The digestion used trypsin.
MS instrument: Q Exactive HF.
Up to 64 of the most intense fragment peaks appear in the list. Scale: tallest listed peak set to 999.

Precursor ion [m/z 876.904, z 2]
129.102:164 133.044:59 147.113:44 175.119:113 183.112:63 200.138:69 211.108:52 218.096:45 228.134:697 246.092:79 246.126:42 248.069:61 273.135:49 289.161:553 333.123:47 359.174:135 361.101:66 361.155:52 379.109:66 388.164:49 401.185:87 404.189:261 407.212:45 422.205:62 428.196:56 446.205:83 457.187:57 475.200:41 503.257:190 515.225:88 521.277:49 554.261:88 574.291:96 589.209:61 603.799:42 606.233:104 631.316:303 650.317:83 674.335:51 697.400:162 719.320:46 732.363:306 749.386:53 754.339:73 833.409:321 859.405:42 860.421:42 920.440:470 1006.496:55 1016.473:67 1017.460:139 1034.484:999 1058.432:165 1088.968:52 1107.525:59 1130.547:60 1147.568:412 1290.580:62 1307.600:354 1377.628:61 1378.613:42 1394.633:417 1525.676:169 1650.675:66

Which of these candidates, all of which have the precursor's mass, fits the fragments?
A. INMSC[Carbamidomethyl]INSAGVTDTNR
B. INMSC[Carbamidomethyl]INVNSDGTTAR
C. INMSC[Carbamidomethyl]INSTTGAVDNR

It is C, INMSC[Carbamidomethyl]INSTTGAVDNR.

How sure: 99%
Peak assignments:
- immonium C(cam), 133.044
- y1, 175.119
- a2, 200.138
- b2-17, 211.108
- NM-28 internal, 218.096
- b2, 228.134
- NM internal, 246.092
- SC[Carbamidomethyl] internal, 248.069
- y2, 289.161
- NMS internal, 333.123
- b3, 359.174
- MSC[Carbamidomethyl]-18 internal, 361.101
- SC[Carbamidomethyl]I internal, 361.155
- MSC[Carbamidomethyl] internal, 379.109
- C[Carbamidomethyl]IN internal, 388.164
- y3, 404.189
- b4-18, 428.196
- b4, 446.205
- y4, 503.257
- y5, 574.291
- b5-17, 589.209
- b5, 606.233
- y6, 631.316
- b6, 719.320
- y7, 732.363
- y14-18^2, 754.339
- y8, 833.409
- y9, 920.440
- y10-18, 1016.473
- y10-17, 1017.460
- y10, 1034.484
- y11-17, 1130.547
- y11, 1147.568
- y12-17, 1290.580
- y12, 1307.600
- y13, 1394.633
- y14, 1525.676